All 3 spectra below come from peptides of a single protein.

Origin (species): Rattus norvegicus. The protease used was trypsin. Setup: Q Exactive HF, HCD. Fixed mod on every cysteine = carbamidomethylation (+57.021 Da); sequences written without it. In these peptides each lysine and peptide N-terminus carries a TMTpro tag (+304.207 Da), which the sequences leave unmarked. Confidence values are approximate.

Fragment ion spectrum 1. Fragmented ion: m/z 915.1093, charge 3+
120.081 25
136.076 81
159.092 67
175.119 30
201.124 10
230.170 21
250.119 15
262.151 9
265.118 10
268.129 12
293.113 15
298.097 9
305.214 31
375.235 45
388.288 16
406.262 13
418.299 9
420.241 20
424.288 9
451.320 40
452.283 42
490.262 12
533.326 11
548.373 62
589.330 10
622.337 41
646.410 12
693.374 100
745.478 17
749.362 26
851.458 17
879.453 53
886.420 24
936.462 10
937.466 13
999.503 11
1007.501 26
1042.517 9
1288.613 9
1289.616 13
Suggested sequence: TSEAWYEGNLSAMLHCVDLSR [confident, 99%]
Fragment ions:
* 175.119 = y1 +R
* 262.151 = y2 +S
* 375.235 = y3 +L
* 490.262 = y4 +D
* 589.330 = y5 +V
* 749.362 = y6 +C
* 886.420 = y7 +H
* 999.503 = y8 +L
* 1288.613 = y11 +SAM
* 406.262 = b1 +T
* 622.337 = b3 +SE
* 693.374 = b4 +A
* 879.453 = b5 +W
* 1042.517 = b6 +Y
* 851.458 = a5
* 201.124 = int. LS
* 265.118 = int. YE-CO
* 293.113 = int. YE
* 298.097 = int. HC
* 136.076 = imm(Y)
* 159.092 = imm(W)
* 305.214 = tag ion
* 1289.616 = y11 13C

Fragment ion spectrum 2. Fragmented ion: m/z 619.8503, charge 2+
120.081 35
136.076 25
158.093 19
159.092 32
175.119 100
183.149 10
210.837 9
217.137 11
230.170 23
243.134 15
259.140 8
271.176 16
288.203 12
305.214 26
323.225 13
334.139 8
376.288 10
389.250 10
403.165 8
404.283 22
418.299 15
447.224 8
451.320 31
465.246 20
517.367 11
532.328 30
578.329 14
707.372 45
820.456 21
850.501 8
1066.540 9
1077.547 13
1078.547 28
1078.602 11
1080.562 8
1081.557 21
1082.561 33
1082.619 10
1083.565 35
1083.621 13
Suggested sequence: CLELMLR [confident, 99%]
Fragment ions:
* 175.119 = y1 +R
* 288.203 = y2 +L
* 532.328 = y4 +LM
* 465.246 = b1 +C
* 578.329 = b2 +L
* 707.372 = b3 +E
* 820.456 = b4 +L
* 158.093 = y1-NH3
* 271.176 = y2-NH3
* 305.214 = tag ion

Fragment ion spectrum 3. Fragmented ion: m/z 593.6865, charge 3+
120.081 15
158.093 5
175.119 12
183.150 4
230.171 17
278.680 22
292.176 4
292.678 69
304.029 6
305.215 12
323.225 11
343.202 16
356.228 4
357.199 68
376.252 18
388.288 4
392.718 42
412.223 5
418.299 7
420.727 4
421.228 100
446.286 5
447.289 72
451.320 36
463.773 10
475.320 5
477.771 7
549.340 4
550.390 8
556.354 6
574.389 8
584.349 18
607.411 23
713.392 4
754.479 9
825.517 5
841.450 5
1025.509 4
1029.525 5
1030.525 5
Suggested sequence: AAHEAGLAFGVK [confident, 99%]
Fragment ions:
* 451.320 = y1 +K
* 550.390 = y2 +V
* 607.411 = y3 +G
* 754.479 = y4 +F
* 825.517 = y5 +A
* 376.252 = b1 +A
* 447.289 = b2 +A
* 584.349 = b3 +H
* 292.678 = b3 2+
* 713.392 = b4 +E
* 357.199 = b4 2+
* 392.718 = b5 2+ +A
* 841.450 = b6 +G
* 421.228 = b6 2+
* 477.771 = b7 2+ +L
* 412.223 = b6-H2O 2+
* 556.354 = a3
* 120.081 = imm(F)
* 305.215 = tag ion

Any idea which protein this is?
Hydroxyproline dehydrogenase (Prodh2, Q2V057).

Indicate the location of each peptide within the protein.
TSEAWYEGNLSAMLHCVDLSR (123-143), AAHEAGLAFGVK (290-301), CLELMLR (338-344).

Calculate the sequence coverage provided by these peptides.
They cover 9% of the protein, 40 of its 456 residues.